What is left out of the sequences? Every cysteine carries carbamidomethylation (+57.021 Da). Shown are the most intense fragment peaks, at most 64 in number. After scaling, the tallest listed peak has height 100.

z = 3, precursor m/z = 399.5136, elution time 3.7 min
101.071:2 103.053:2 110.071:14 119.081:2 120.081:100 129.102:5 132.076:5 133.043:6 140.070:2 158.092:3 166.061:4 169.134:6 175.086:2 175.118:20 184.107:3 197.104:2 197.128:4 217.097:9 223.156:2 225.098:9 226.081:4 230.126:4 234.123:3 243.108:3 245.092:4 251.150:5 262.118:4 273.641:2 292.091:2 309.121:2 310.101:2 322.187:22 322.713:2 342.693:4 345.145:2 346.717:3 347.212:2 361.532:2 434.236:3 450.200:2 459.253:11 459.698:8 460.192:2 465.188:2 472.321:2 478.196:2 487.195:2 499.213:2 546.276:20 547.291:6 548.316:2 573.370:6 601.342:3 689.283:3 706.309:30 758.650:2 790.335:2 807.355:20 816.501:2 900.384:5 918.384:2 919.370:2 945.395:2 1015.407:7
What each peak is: y1 (175.12), y2 (322.19), y3 2+ (230.13), y4 (546.28), y4 2+ (273.64), y5 (706.31), y6 (807.36), b2 (262.12), y1-NH3 (158.09), y5-NH3 (689.28), y5-NH3 2+ (345.15), y6-NH3 (790.34), y7-NH3 (918.38), y7-NH3 2+ (459.70), b2-NH3 (245.09), a2 (234.12), internal SH-CO (197.10), internal SH (225.10), internal NQ (243.11), imm Q (101.07), imm H (110.07), imm F (120.08), imm C(cam) (133.04)
Top candidate: FNQTCSHFR (secure, 99%)
Mods: only the fixed ones | Elemental formula: C51H73N17O15S | Calculated monoisotopic mass: 1195.5193 Da | Error: -0.3 ppm | Explained intensity: 67% | Cleavages seen: 7 of 8 | Observed mass: 1195.519 Da | Residues whose order the peaks leave open: F1-N2

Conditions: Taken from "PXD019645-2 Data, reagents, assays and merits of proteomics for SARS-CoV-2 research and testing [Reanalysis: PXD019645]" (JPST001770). For digestion, trypsin was used. Note that the instrument was Orbitrap Fusion Lumos.